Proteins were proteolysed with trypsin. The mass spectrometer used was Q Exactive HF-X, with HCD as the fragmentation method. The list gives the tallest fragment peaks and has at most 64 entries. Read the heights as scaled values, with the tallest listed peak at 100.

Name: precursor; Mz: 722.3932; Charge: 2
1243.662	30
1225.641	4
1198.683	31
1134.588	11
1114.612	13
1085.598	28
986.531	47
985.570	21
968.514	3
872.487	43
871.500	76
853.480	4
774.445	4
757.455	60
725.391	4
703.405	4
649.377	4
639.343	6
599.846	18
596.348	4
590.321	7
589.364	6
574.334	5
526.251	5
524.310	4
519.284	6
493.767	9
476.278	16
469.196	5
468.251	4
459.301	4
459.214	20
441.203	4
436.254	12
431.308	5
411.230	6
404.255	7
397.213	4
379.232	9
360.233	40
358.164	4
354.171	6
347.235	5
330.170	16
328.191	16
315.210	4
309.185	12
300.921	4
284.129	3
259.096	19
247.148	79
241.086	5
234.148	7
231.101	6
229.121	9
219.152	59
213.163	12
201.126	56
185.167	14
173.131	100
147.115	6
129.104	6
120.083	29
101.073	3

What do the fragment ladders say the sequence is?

The precursor has m/z 722.3932 and charge 2+, which gives a neutral mass of 1442.772 Da.

y ions read from the C-terminal end; the starting point is water plus a proton (19.018):
y1 147.115: +128.097 = K
y2 234.148: +87.033 = S
y3 347.235: +113.087 = L/I
y4 476.278: +129.043 = E
y5 589.364: +113.086 = L/I
y7 757.455: +168.091 = a gap (could be A + P, in either order)
y8 872.487: +115.032 = D
y9 985.570: +113.083 = L/I
y10 1114.612: +129.042 = E
y11 1243.662: +129.050 = E
Whole peptide (MH+) minus the last y ion: 200.12 = a gap (could be L/I + S, or T + V, in either order)

Reading the b ions from the N-terminus, with a proton (1.007) as the start:
b2 201.126: +200.119 = a gap (could be L/I + S, or T + V, in either order)
b3 330.170: +129.044 = E
b4 459.214: +129.044 = E
b 968.514: +509.300 = a stretch of undetermined residues

Combined: {200.119}EELD{168.091}LELSK. These steps give only the mass of each gap. Mass does not tell L from I, so L stands for either.

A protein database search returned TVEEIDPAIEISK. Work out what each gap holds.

200.119 = TV (calculated 200.116)
168.091 = PA (calculated 168.090)
Its calculated mass is 1442.750 Da, and the precursor gives 1442.772.

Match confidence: 0.99
Fragment assignments: {"y1-18": 129.104, "y1": 147.115, "a2": 173.131, "b2": 201.126, "y2": 234.148, "DPA internal": 284.129, "b3": 330.170, "y3": 347.235, "VEE internal": 358.164, "y7^2+": 379.232, "IDPA internal": 397.213, "PAIE internal": 411.230, "b4-18": 441.203, "b4": 459.214, "y4": 476.278, "y5": 589.364, "y7": 757.455, "y8": 872.487, "b9": 968.514, "y9": 985.570, "y10": 1114.612, "y11-18": 1225.641, "y11": 1243.662}